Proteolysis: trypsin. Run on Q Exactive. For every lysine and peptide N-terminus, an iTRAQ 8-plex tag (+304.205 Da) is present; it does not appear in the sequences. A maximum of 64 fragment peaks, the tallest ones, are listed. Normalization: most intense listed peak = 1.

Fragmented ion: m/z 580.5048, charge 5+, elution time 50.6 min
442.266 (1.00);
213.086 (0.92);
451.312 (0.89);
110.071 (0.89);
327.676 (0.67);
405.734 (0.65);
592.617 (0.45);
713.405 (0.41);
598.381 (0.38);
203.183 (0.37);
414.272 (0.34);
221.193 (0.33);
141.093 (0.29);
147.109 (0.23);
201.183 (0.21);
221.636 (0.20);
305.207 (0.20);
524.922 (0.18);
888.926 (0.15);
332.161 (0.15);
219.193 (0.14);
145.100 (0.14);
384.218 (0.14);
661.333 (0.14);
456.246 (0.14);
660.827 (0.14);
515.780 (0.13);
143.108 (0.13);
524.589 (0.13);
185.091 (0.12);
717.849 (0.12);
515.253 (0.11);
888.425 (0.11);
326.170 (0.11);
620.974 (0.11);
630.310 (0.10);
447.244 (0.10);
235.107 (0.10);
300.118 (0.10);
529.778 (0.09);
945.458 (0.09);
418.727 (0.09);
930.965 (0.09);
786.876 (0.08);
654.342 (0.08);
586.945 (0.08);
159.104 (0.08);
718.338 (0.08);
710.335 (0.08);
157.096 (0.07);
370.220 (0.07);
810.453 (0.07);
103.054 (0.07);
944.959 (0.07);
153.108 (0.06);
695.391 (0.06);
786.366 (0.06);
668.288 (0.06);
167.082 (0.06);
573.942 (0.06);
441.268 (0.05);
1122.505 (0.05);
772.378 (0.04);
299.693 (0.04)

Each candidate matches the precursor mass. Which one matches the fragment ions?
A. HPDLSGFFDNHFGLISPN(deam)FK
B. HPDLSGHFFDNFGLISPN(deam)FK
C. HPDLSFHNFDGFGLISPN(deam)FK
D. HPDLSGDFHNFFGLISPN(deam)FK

Option A: HPDLSGFFDNHFGLISPN(deam)FK. The b and y ions that match come to 21 for A, 18 for B, 17 for C and 18 for D.

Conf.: 0.98
Explained peaks:
ion	m/z
y1 +K	451.312
y2 +F	598.381
y2^2+	299.693
y3 +N(deam)	713.405
y4 +P	810.453
y4^2+	405.734
b1 +H	442.266
b1^2+	221.636
b3 +PD	654.342
b3^2+	327.676
b4^2+ +L	384.218
b6^2+ +SG	456.246
b7^2+ +F	529.778
b9^2+ +FD	660.827
b10^2+ +N	717.849
b11^2+ +H	786.366
b11^3+	524.589
b13^2+ +FG	888.425
b13^3+	592.617
b14^2+ +L	944.959
b14^3+	630.310
b5-H2O^2+	418.727
b6-H2O^2+	447.244
a1	414.272
int SP-CO	157.096
int SP-H2O	167.082
int SP	185.091
int PD	213.086
int SPN(deam)	300.118
int PDL	326.170
immonium H	110.071
whole tag	305.207
b11^3+ isotope	524.922
b9^2+ isotope	661.333
b13^2+ isotope	888.926
b14^2+ isotope	945.458